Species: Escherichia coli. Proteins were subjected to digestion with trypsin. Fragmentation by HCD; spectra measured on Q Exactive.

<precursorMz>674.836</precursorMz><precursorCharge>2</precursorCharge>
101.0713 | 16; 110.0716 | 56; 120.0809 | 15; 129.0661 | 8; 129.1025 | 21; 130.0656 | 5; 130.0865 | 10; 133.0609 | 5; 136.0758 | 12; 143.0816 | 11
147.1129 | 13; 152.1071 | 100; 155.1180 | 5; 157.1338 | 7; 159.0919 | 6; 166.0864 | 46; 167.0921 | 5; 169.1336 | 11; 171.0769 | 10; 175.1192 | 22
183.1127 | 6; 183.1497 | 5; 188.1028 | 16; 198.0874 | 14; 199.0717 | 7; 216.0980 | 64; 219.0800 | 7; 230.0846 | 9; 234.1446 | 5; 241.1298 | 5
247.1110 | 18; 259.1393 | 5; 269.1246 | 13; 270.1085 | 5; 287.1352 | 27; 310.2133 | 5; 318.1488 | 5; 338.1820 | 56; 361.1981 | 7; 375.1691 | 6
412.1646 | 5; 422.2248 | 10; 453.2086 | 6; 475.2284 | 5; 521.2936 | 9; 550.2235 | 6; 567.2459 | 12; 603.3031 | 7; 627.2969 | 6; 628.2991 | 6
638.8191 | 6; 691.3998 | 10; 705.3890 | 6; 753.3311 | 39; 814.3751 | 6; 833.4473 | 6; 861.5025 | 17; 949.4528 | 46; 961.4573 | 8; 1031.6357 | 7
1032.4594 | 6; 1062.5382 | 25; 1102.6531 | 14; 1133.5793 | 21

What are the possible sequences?
NTAIK[+68.0262]WNDYR
Estimated confidence: firm

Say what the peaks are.
216.0980: b2, 338.1820: y2, 949.4528: y6, 753.3311: y5, 287.1352: b3, 1062.5382: y7, 175.1192: y1, 1133.5793: y8, 188.1028: a2, 198.0874: b2-H2O, 269.1246: b3-H2O, 136.0758: Imm-Y, 199.0717: b2-NH3, 453.2086: y3, 159.0919: Imm-W, 550.2235: y4-NH3, 259.1393: a3, 475.2284: y6^2, 270.1085: b3-NH3, 310.2133: int IK[+68.0262]

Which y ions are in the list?
y1, y2, y3, y5, y6, y7 and y8.